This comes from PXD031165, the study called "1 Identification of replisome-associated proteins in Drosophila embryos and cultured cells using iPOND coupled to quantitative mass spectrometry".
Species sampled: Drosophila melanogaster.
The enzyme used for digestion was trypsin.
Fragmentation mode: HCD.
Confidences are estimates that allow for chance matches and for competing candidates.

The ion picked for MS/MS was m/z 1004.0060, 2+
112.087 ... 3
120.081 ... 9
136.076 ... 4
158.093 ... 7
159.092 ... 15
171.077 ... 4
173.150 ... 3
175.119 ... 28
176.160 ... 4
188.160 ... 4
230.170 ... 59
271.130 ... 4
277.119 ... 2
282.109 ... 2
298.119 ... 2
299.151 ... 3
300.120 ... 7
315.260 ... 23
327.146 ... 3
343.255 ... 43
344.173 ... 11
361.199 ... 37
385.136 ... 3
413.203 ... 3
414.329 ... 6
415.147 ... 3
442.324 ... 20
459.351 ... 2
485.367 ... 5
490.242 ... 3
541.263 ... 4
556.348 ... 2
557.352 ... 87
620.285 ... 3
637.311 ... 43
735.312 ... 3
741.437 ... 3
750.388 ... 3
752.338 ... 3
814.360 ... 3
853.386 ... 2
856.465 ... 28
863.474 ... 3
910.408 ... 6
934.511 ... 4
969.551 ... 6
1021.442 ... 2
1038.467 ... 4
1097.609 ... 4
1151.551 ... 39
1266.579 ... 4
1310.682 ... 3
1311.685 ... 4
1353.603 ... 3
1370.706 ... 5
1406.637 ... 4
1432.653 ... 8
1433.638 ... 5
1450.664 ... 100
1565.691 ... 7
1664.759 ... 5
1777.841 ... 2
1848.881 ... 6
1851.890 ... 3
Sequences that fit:
- (tmt)-LVDPSDLQGTDFEWR [0.99]
Formula: C87[13C]4H136N21[15N]O29 | Monoisotopic mass: 2005.9948 Da | Mass error: +1.3 ppm | Matched intensity: 89% | Backbone bonds with an ion: 14 of 14 | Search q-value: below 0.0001 | Protein: Large ribosomal subunit protein uL24m (mRpL24, Q9VMY1) | Position in protein: 151-165 | Order taken from the database: none
Annotated peaks:
175.119 → y(1)
361.199 → y(2)
490.242 → y(3)
637.311 → y(4)
752.338 → y(5)
853.386 → y(6)
910.408 → y(7)
1038.467 → y(8)
1151.551 → y(9)
1266.579 → y(10)
1353.603 → y(11)
1450.664 → y(12)
1565.691 → y(13)
1664.759 → y(14)
343.255 → b(1)
442.324 → b(2)
557.352 → b(3)
741.437 → b(5)
856.465 → b(6)
969.551 → b(7)
1097.609 → b(8)
1370.706 → b(11)
158.093 → y(1)-NH3
344.173 → y(2)-NH3
620.285 → y(4)-NH3
735.312 → y(5)-NH3
1021.442 → y(8)-NH3
1432.653 → y(12)-H2O
1433.638 → y(12)-NH3
315.260 → a(1)
414.329 → a(2)
277.119 → FE internal
282.109 → DPS-H2O internal
300.120 → DPS internal
413.203 → PSDL internal
415.147 → DPSD internal
541.263 → PSDLQ internal
112.087 → R-NH3 immonium
120.081 → F immonium
159.092 → W immonium
230.170 → whole tag